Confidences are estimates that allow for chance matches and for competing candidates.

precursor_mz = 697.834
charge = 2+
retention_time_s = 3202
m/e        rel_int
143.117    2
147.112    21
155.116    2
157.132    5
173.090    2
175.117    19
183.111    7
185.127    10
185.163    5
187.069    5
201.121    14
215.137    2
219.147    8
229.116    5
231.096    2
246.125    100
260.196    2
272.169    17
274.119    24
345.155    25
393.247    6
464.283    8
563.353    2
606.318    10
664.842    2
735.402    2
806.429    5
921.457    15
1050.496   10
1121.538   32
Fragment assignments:
147.112  y1 +K
393.247  y3 +FV
464.283  y4 +A
563.353  y5 +V
735.402  y7 +GD
806.429  y8 +A
921.457  y9 +N[Deamidated]
1050.496  y10 +E
1121.538  y11 +A
274.119  b2 +C[Carbamidomethyl]L
345.155  b3 +A
246.125  a2
157.132  internal LA-CO
185.127  internal LA
187.069  internal N[Deamidated]A
Best hit: C[Carbamidomethyl]LAEN[Deamidated]AGDVAFVK, very high, 99%
Modifications: carbamidomethylation on C1 and deamidation on N5 | Chemical formula: C60H95N15O21S | Monoisotopic mass: 1393.6548 Da | Bonds covered: 9 of 12 | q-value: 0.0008 | From protein: Lactotransferrin (LTF, P02788) | Residues: 553-565 | Organism: Homo sapiens | Observed mass: 1393.653 Da

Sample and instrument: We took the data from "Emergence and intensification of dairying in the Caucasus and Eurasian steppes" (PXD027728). The biological source of the sample is Homo sapiens. Enzyme: trypsin. Mass spectrometer: Q Exactive.